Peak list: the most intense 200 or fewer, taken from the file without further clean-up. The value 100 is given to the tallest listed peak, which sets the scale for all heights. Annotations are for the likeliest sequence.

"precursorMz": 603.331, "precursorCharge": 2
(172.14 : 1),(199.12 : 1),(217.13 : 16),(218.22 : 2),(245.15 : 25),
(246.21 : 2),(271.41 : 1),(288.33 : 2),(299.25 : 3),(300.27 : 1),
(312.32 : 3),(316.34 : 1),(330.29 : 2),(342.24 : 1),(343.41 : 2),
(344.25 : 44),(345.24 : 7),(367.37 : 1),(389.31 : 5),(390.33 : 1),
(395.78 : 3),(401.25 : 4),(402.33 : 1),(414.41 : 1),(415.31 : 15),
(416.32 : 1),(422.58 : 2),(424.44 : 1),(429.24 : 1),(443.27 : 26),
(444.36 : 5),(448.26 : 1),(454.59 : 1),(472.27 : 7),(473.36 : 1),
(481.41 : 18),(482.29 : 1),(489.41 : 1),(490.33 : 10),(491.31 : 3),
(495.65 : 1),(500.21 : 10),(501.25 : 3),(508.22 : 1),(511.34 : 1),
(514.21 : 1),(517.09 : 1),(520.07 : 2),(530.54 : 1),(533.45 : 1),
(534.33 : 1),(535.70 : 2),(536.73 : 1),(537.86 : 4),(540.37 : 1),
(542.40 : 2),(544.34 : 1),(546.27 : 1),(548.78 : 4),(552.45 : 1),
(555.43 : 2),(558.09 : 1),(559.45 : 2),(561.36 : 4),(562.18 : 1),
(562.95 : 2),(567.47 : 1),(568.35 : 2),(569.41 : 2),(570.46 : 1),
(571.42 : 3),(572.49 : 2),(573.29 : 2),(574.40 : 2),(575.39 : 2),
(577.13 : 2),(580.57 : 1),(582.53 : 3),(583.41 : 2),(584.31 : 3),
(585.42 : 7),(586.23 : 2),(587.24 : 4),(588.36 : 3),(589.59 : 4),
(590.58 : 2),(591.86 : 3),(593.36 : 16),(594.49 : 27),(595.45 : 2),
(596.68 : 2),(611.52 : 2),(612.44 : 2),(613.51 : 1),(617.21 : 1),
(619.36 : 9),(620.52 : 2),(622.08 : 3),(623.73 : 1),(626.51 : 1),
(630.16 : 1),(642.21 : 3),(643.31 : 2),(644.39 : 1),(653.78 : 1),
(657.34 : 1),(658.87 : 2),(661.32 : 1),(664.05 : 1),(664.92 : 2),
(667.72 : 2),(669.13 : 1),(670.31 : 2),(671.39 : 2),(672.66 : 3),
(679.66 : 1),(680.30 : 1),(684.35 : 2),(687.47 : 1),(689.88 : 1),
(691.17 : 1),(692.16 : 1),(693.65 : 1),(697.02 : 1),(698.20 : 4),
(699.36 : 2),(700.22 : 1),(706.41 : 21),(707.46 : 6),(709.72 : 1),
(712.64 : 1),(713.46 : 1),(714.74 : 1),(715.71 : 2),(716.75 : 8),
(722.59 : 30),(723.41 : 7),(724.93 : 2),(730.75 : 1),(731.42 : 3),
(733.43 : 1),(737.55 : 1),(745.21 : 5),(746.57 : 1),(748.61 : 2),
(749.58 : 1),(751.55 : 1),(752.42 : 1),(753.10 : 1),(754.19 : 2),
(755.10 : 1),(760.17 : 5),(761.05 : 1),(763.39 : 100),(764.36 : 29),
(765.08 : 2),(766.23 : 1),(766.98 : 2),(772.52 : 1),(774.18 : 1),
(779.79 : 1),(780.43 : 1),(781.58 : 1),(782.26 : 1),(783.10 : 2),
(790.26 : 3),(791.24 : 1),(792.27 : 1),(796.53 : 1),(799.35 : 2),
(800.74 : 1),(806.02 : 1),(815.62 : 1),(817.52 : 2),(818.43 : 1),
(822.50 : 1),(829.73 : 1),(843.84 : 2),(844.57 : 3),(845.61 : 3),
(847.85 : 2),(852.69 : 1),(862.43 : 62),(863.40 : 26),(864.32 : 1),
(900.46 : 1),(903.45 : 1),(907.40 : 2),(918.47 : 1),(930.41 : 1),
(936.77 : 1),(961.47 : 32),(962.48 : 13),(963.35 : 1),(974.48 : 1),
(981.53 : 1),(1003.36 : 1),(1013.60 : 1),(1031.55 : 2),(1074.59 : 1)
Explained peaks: y2 +LR at 288.33, y3 +T at 389.31, y4 +T at 490.33, y5 +E at 619.36, y6 +S at 706.41, y7 +G at 763.39, y8 +V at 862.43, y9 +V at 961.47, y9²⁺ at 481.41, y10²⁺ +L at 537.86, b2 +ML at 245.15, b3 +V at 344.25, b4 +V at 443.27, b5 +G at 500.21, b6 +S at 587.24, b8 +ET at 817.52, b10 +TL at 1031.55, b8-H2O at 799.35, a2 at 217.13, a4 at 415.31, parent-H2O²⁺ at 594.49, y3 13C at 390.33, b4 13C at 444.36, y4 13C at 491.31, b5 13C at 501.25, y5 13C at 620.52, y6 13C at 707.46, y7 13C at 764.36, b8 13C at 818.43, y8 13C at 863.40, y9 13C at 962.48
Peptide: MLVVGSETTLR - almost certain, 99%
Elemental formula: C51H92N14O17S; Calculated monoisotopic mass: 1204.6486 Da; Matched intensity: 60%; Bonds covered: 10 of 10; Measured neutral mass: 1204.647 Da; Residues whose order the peaks leave open: none

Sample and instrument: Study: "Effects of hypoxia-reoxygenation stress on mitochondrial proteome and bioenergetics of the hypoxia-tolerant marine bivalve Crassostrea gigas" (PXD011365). The specimen is from Magallana gigas. Conditions of this sample: material: gill mitochondria; extract: phosphoprotein-enriched mitochondrial proteins. Proteins were digested with trypsin. Fragment m/z values are accurate only to about 0.5.